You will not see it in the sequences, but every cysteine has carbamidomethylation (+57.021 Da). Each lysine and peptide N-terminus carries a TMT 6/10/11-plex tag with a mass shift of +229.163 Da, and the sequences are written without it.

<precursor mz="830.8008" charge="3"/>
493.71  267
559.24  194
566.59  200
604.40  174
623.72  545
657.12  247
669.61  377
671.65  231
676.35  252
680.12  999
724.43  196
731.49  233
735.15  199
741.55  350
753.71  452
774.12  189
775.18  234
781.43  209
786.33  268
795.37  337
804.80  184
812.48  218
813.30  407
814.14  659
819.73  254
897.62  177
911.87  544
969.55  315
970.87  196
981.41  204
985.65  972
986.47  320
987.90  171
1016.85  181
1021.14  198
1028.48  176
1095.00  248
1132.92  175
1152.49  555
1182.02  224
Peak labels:
| m/z | ion |
|---|---|
| 985.65 | y9 |
| 566.59 | y10++ +F |
| 623.72 | y11++ +I |
| 676.35 | b4 |
| 969.55 | b7 +PPV |
| 680.12 | b10++ +FEI |
| 753.71 | b11++ +F |
| 1095.00 | b17++ |
| 986.47 | y9 13C |
Ranked matches:
- LLYGPPVFEIFPETLEIAGR (0.90)
PTMs: only the fixed ones | Intensity explained: 34% | Bond coverage: 6 of 19 | From protein: COMPASS component SPP1 (PAPYR_6242, A0ABQ8UI68) | Residues: 418-437 | Order not shown by the fragments: L1-G4, P5-V7, F8-E9, P12-I17, A18-R20

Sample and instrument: Sample source (organism): Paratrimastix pyriformis. Sample details: material: cells; tmt channels: differential centrifugation subcellular fractions (LOPIT). The enzyme used for digestion was trypsin. Note that the data were acquired on Orbitrap Fusion with CID fragmentation. Expect fragment mass errors of up to 0.5 m/z.